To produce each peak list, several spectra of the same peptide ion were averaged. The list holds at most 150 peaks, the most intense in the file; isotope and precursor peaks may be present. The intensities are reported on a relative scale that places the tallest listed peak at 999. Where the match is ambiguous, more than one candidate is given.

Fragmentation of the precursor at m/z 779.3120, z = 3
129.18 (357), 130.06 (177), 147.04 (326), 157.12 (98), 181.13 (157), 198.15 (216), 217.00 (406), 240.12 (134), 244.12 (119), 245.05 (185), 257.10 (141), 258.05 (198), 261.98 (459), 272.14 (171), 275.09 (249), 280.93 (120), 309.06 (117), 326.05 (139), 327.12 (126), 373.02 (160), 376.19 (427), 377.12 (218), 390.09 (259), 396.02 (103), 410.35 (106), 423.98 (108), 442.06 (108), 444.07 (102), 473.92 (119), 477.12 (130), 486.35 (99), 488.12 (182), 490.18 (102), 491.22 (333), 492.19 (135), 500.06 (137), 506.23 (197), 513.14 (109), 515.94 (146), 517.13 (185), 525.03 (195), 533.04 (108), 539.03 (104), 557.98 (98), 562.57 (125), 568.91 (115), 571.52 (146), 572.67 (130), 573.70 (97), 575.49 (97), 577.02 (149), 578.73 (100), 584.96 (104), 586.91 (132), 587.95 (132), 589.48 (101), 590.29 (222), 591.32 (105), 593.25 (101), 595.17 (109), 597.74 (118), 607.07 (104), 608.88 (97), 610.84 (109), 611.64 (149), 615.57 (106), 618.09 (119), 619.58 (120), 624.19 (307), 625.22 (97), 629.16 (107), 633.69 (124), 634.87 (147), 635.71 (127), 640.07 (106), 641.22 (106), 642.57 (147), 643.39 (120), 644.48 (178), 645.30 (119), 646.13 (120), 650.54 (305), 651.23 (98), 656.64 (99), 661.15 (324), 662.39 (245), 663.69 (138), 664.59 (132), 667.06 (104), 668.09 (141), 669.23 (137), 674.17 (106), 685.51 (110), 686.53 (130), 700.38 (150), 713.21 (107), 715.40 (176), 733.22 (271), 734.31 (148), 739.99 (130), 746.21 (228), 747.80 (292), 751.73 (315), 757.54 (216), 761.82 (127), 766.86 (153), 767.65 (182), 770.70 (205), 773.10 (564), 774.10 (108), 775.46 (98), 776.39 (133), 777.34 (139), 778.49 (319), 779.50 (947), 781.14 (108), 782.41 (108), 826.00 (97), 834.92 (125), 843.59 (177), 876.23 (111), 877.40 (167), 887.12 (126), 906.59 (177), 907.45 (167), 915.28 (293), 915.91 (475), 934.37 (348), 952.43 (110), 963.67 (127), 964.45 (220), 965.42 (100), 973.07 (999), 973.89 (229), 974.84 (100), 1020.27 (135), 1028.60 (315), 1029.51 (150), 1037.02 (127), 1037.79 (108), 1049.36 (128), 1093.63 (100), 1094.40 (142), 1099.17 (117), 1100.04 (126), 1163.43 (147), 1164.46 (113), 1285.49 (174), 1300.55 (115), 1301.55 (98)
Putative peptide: M(+15.99)NQ(+0.98)DGSQ(+0.98)QEHNDGTDAVDTQK
Certainty: toss-up
Other candidates: M(+15.99)NQ(+0.98)DGSQQ(+0.98)EHNDGTDAVDTQK - long shot; M(+15.99)NQDGSQ(+0.98)Q(+0.98)EHNDGTDAVDTQK - long shot
The doubt is over which residue is modified.
Assigned peaks under the best match:
- 147.04: y1
- 275.09: y2
- 376.19: y3
- 491.22: y4
- 590.29: y5
- 661.15: y6
- 776.39: y7
- 877.40: y8
- 934.37: y9
- 1049.36: y10
- 1163.43: y11
- 1300.55: y12
- 650.54: y12^2+
- 715.40: y13^2+
- 915.91: y17^2+
- 973.07: y18^2+
- 261.98: b2
- 257.10: y2-H2O
- 258.05: y2-NH3
- 373.02: b3-H2O
- 488.12: b4-H2O
- 492.19: y4 13C
- 591.32: y5 13C
- 1164.46: y11 13C
- 1301.55: y12 13C

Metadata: Species sampled: Zea mays. Fragmentation was carried out by HCD. Low-resolution MS/MS; allow 0.5 m/z on fragment masses.